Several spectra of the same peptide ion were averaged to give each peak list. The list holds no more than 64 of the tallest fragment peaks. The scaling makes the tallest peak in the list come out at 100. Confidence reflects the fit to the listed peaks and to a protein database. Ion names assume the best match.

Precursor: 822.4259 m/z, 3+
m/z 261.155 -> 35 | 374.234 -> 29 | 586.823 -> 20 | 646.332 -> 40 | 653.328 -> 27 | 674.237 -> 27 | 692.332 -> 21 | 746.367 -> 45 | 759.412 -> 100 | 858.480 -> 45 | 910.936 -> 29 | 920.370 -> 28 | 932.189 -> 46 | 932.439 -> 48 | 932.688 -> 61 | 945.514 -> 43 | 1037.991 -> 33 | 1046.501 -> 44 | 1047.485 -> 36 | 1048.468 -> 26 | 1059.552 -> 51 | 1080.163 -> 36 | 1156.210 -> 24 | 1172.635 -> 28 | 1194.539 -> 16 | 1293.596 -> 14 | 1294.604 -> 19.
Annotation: 646.33 [y(5)+] | 759.41 [y(6)+ +I] | 858.48 [y(7)+ +V] | 945.51 [y(8)+ +S] | 1059.55 [y(9)+ +N] | 1172.64 [y(10)+ +L] | 586.82 [y(10)++] | 1046.50 [y(18)++] | 261.16 [b(2)+ +FL] | 374.23 [b(3)+ +L] | 1194.54 [b(10)+] | 1293.60 [b(11)+ +V] | 1037.99 [y(18)-NH3++] | 674.24 [int PASEC(cam)E] | 1294.60 [b(11)+ isotope]
Proposed peptide: FLLPASEC(cam)EFVLNSVIEEIQK (confidence 0.99)
Elemental formula: C112H177N25O35S; Matched intensity: 56%; Backbone bonds with an ion: 9 of 20; Order not shown by the fragments: F1-L2, P4-F10, E17-K21

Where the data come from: The sample material stems from Zea mays. Fragmentation = CID.